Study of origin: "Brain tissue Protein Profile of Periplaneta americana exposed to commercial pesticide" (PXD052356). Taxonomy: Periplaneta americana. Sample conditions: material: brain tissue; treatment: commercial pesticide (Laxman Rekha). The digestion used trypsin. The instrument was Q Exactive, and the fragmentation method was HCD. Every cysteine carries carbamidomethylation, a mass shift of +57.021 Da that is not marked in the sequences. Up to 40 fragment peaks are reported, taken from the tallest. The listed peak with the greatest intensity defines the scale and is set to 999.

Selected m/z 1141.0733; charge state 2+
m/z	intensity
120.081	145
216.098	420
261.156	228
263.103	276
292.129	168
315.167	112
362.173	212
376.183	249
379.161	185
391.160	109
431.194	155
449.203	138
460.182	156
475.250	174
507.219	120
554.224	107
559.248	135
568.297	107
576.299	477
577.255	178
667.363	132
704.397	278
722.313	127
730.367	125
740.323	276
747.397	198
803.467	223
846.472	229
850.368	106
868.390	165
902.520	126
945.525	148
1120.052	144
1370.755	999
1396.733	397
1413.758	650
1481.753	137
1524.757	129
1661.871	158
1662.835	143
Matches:
  FDVSQYQPEEIVVK[+43.0058]TVDNK: fairly confident
Modified residues: carbamylation on K14
Theoretical neutral mass: 2280.1274 Da
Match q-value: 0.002
From protein: Per a 16 allergen (A0A481SQK2)
Location: 107-125
Species: Periplaneta americana
Neutral mass: 2280.132 Da
Marked peaks: 261.16 -> y2, 376.18 -> y3, 475.25 -> y4, 576.30 -> y5, 747.40 -> y6, 846.47 -> y7, 945.53 -> y8, 1413.76 -> y12, 263.10 -> b2, 362.17 -> b3, 449.20 -> b4, 577.26 -> b5, 740.32 -> b6, 868.39 -> b7, 730.37 -> y6-NH3, 1396.73 -> y12-NH3, 431.19 -> b4-H2O, 559.25 -> b5-H2O, 722.31 -> b6-H2O, 850.37 -> b7-H2O, 216.10 -> internal-SQ, 292.13 -> internal-QY, 315.17 -> internal-VSQ, 379.16 -> internal-SQY, 507.22 -> internal-SQYQ, 568.30 -> internal-PEEIV, 667.36 -> internal-PEEIVV, 120.08 -> F immonium